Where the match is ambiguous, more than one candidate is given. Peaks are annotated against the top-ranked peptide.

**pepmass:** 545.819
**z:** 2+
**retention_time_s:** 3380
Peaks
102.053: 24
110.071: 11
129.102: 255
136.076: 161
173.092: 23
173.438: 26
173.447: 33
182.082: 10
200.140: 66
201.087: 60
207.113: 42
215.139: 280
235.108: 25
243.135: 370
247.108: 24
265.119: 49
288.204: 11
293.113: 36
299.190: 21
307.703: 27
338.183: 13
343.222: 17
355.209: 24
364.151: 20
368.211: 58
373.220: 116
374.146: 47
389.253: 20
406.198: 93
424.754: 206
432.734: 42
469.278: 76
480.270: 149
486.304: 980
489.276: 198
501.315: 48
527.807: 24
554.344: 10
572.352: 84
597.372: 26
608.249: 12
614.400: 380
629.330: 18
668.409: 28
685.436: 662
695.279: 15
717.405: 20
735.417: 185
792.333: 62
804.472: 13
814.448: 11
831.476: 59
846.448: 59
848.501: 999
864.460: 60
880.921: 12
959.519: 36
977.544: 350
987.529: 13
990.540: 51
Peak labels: 136.076 -> Imm-Y; 200.140 -> int(AK); 207.113 -> int(YA-CO); 215.139 -> a2; 235.108 -> int(YA); 243.135 -> b2; 265.119 -> int(EY-CO); 288.204 -> y2; 293.113 -> int(EY); 299.190 -> y5-NH3^2; 307.703 -> y5^2; 343.222 -> y6^2; 355.209 -> int(PTR); 364.151 -> int(EYA); 389.253 -> y3; 406.198 -> b3; 424.754 -> y7^2; 469.278 -> y4-NH3; 480.270 -> b8^2; 486.304 -> y4; 489.276 -> y8^2; 597.372 -> y5-NH3; 614.400 -> y5; 668.409 -> y6-NH3; 685.436 -> y6; 831.476 -> y7-NH3; 848.501 -> y7; 977.544 -> y8
Best candidate: IEYAKPTRL (prob. 0.99)
Chemical formula: C50H83N13O14
Bond coverage: 8 of 8
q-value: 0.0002
Protein: Heterogeneous nuclear ribonucleoprotein L (HNRNPL, P14866)
Protein positions: 265-273
Species: Homo sapiens
Precursor neutral mass: 1089.623 Da
Order taken from the database: none

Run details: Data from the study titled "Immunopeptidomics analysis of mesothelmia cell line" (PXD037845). Source species: Homo sapiens. HLA class I immunopeptidome of a patient-derived epithelioid mesothelioma cell line, explored to find candidate tumor antigens (cancer testis antigens, endogenous retrovirus-derived and modified peptides) for vaccines. HLA-I peptides were immunoprecipitated from one cell line and fractionated into 10 pooled RP-HPLC fractions, each analysed by LC-MS/MS. Data were acquired on peptides that had not been treated with a protease. Spectra from Orbitrap Fusion.